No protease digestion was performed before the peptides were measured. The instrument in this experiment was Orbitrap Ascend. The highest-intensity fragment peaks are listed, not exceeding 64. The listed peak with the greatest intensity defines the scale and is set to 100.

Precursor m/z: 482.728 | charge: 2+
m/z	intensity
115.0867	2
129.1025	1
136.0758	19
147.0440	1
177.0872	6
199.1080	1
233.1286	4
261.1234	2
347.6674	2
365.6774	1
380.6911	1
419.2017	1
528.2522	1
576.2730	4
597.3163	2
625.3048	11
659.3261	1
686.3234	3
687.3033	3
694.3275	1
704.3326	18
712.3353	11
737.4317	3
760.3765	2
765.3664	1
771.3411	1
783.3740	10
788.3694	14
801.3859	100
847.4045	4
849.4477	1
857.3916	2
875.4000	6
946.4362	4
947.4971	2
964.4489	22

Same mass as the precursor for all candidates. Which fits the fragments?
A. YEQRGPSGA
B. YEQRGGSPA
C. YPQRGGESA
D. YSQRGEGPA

Selected: C, YPQRGGESA. Matched ions (b and y): 2 for A, 2 for B, 8 for C and 2 for D.

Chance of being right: 99%
Assignments: 177.0872: y2 | 576.2730: y6 | 704.3326: y7 | 801.3859: y8 | 261.1234: b2 | 659.3261: b6 | 788.3694: b7 | 875.4000: b8 | 686.3234: y7-18 | 687.3033: y7-17 | 783.3740: y8-18 | 528.2522: b4-17 | 771.3411: b7-17 | 857.3916: b8-18 | 233.1286: a2 | 760.3765: a7 | 847.4045: a8 | 964.4489: prec | 625.3048: int PQRGGE | 136.0758: immonium Y